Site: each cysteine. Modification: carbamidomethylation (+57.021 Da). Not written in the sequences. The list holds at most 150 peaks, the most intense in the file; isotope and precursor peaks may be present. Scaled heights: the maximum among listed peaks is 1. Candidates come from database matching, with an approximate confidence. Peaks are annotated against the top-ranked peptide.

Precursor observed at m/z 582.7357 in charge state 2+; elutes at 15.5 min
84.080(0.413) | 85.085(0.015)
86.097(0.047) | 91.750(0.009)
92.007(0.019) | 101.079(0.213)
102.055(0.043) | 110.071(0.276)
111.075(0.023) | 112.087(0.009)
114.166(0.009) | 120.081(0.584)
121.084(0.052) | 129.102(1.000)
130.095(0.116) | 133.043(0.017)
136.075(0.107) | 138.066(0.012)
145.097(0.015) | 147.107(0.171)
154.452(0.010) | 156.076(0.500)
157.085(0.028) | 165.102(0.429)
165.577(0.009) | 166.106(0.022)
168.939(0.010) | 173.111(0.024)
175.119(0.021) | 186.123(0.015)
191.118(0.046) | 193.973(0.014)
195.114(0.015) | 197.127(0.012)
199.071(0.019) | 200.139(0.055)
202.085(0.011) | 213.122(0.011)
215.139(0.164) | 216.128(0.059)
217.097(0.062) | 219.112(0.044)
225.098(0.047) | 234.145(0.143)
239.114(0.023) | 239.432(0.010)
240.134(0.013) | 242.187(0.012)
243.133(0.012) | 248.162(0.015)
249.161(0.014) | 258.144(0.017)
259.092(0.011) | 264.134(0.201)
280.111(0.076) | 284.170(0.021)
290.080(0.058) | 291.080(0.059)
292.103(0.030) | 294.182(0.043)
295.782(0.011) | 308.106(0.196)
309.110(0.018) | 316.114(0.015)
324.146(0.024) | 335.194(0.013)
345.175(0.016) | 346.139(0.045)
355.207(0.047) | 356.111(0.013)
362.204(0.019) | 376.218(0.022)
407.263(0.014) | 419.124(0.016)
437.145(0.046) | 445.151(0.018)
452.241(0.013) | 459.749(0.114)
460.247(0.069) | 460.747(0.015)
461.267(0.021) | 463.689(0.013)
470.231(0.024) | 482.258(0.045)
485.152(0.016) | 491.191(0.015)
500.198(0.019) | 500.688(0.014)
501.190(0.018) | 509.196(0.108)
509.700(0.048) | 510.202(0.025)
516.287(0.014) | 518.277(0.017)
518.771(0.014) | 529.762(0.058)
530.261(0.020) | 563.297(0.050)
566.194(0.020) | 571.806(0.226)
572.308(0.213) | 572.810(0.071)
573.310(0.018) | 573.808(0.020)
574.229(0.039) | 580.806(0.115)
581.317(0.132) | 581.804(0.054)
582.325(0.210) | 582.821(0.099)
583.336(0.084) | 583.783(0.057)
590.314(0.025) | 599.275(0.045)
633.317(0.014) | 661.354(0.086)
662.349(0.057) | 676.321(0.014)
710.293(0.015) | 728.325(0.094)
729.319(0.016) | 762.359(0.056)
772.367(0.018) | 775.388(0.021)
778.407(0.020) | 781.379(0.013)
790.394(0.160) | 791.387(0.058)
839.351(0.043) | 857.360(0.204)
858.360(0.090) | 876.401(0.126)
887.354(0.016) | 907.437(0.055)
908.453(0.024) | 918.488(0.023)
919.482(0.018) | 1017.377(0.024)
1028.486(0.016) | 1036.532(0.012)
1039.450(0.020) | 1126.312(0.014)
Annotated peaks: 120.081 = imm. F; 156.076 = y1; 84.080 = imm. K-NH3; 110.071 = imm. H; 857.360 = y7; 308.106 = b2; 509.196 = y8(2+); 728.325 = y6; 858.360 = y7 M+1; 280.111 = a2; 121.084 = imm. F M+1; 509.700 = y8(2+) M+1; 355.207 = y3; 437.145 = b3; 599.275 = y5; 102.055 = imm. E; 839.351 = y7-H2O; 574.229 = prec-NH3(2+); 510.202 = y8(2+) M+2; 470.231 = y4; 1017.377 = y8; 111.075 = imm. H M+1; 284.170 = y2; 566.194 = b4; 500.198 = y8-H2O(2+); 309.110 = b2 M+1; 501.190 = y8-NH3(2+) M+1; 445.151 = internal EEDA; 133.043 = imm. C(cam); 419.124 = internal CEE; 710.293 = y6-H2O; 316.114 = internal EDA; 85.085 = imm. K-NH3 M+1; 500.688 = y8-NH3(2+); 138.066 = y1-H2O
Putative peptide: FCEEEDAKH
Estimated probability: 99%
Elemental formula: C48H69N13O19S
Monoisotopic mass: 1163.4553 Da
Intensity explained: 34%
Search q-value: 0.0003
Residues whose order the peaks leave open: none

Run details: Derived from Musa AAB Group. Sample conditions: material: fruit pulp; extract: phenol extraction, ammonium acetate precipitation, tryptic digest. Proteolysis: trypsin. Spectrometer: Q Exactive.